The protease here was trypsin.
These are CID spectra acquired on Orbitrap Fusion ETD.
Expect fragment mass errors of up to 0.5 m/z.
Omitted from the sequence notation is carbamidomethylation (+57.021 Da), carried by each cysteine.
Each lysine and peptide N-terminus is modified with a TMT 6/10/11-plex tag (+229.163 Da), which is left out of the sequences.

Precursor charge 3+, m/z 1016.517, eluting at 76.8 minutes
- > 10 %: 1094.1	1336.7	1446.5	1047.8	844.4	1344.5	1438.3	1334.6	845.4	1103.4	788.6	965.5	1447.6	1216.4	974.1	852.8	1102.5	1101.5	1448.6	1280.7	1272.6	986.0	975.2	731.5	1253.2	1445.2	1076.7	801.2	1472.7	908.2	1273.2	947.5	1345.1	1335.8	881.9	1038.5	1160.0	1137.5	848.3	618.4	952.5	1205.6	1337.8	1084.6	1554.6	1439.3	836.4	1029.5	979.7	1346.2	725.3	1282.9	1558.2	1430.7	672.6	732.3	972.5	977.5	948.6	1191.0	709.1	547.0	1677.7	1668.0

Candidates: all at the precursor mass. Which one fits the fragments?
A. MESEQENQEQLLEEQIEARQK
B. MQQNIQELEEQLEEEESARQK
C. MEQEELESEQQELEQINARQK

Option: B; peptide: MQQNIQELEEQLEEEESARQK. b and y ion matches: 9 for A, 19 for B and 9 for C.

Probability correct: 0.99
Assignments:
y4 731.5
y6 947.5
y7 1076.7
y8 1205.6
y9 1334.6
y11(2+) 788.6
y12(2+) 852.8
y14(2+) 974.1
y15(2+) 1038.5
y16(2+) 1102.5
y18(2+) 1216.4
y20(2+) 1344.5
b5 844.4
b6 972.5
b7 1101.5
b10 1472.7
b19(2+) 1272.6
b20(2+) 1336.7
y10-NH3 1430.7
y15-H2O(2+) 1029.5
b7-NH3 1084.6
b14-H2O(2+) 977.5
y4 iso1 732.3
b5 iso1 845.4
y6 iso1 948.6
y9 iso1 1335.8